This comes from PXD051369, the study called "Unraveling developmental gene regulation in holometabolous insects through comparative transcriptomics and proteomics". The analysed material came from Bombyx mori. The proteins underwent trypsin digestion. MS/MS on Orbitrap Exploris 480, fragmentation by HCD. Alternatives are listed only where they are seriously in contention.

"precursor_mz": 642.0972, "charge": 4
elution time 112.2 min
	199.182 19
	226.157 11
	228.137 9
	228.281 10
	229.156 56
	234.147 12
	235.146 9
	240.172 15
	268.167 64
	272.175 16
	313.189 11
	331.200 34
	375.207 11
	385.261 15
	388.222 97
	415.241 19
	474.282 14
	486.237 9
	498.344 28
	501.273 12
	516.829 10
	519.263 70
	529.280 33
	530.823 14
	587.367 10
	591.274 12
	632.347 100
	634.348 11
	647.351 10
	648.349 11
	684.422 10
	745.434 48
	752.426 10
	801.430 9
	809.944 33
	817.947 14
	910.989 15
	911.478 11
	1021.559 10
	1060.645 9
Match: KPVALLMHGLLGSADDW(+15.99)LLMGPSK
Probability: 0.98
PTMs: oxidation on W17 | Formula: C116H189N29O32S2 | Mass error: +4.0 ppm | Backbone bonds with an ion: 12 of 23 | From protein: Egg-specific protein (693022, Q17219) | Position in protein: 233-256 | Taxon: Bombyx mori | Residues the ladder does not order: K1-P2, V3-G9, G12-D15, S23-K24
Ions assigned:
ion	m/z
b2	226.157
y2	234.147
internal PVA	268.167
y3-H2O	313.189
y3	331.200
y4	388.222
internal LLMG	415.241
b9++	474.282
y5	519.263
b10++	530.823
b11++	587.367
y6	632.347
y7	745.434
b15++	752.426
b16-NH3++	801.430
b16++	809.944
b17++	910.989
b10	1060.645